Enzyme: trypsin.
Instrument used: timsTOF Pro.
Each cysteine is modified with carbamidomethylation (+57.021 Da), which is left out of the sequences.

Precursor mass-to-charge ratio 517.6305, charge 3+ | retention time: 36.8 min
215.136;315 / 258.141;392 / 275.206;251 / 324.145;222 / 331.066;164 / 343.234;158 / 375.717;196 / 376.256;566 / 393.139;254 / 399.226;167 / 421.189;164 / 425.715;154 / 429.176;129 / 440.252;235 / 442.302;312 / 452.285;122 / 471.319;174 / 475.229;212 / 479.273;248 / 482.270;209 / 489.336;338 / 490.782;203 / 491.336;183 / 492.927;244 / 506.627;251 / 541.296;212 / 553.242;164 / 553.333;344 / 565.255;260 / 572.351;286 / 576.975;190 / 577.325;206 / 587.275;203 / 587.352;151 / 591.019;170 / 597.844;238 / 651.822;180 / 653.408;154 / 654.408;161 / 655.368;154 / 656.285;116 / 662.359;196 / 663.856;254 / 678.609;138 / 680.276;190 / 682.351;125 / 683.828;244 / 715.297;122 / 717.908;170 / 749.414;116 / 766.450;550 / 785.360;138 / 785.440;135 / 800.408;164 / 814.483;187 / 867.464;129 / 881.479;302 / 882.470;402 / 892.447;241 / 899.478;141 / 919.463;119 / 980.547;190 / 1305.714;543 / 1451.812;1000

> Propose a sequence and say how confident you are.
VKEITVDNYLTKK
Confidence: confident
Not ruled out: n/a

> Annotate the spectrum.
[(1451.812, "y12"), (376.256, "y3"), (766.450, "y6"), (1305.714, "y11-H2O"), (882.470, "b8-NH3"), (553.333, "b5-H2O"), (489.336, "y4"), (881.479, "y7"), (393.139, "internal DNY"), (275.206, "y2"), (597.844, "y10++"), (541.296, "y9++"), (482.270, "y8-NH3++"), (490.782, "y8++"), (662.359, "y11++"), (980.547, "y8"), (717.908, "y12-NH3++"), (343.234, "internal LTK"), (899.478, "b8"), (785.440, "b7"), (452.285, "b4-H2O"), (749.414, "y6-NH3")]